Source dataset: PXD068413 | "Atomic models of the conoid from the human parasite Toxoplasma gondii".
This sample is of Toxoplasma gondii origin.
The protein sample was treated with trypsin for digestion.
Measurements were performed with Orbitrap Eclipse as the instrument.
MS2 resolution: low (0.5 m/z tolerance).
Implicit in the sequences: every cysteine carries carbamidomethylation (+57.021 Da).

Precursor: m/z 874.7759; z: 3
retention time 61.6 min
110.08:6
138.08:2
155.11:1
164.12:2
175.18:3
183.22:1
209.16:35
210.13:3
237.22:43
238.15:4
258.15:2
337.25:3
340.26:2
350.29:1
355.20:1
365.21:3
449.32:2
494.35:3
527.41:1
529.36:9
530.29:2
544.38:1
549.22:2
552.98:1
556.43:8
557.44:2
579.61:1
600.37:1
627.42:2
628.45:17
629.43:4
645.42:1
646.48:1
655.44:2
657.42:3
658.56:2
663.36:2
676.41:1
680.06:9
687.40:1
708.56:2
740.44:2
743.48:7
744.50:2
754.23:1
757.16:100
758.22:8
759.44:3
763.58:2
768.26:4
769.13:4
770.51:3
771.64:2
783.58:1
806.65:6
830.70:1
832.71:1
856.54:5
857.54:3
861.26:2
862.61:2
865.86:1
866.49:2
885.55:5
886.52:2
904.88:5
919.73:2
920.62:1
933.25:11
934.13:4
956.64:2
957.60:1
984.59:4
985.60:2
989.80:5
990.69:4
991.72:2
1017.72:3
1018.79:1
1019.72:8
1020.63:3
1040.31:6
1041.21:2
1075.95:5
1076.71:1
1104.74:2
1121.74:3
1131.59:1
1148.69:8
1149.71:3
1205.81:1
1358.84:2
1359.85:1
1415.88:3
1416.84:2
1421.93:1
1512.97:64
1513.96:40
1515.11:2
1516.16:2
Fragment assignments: 175.18 [y1 +R]; 556.43 [y6]; 655.44 [y7 +V]; 1017.72 [y11]; 861.26 [y18^2+]; 933.25 [y20^2+ +GS]; 989.80 [y21^2+ +I]; 1040.31 [y22^2+ +T]; 237.22 [b5^2+]; 984.59 [b21^2+]; 627.42 [b7-H2O]; 628.45 [b7-NH3]; 110.08 [imm H]; 557.44 [y6 13C]; 629.43 [b7-NH3 13C]; 1018.79 [y11 13C]
Best match: SGLSQATIGSGELSETSPAGHVPGVGAR, very high
Calculated mass: 2621.3045 Da
Precursor error: +0.5 ppm
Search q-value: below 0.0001
Protein match: SNARE domain-containing protein (TGME49_204060, S8GE00)
Residues whose order the peaks leave open: S1-Q5, G9-S10, G11-S17, P18-H21, P23-A27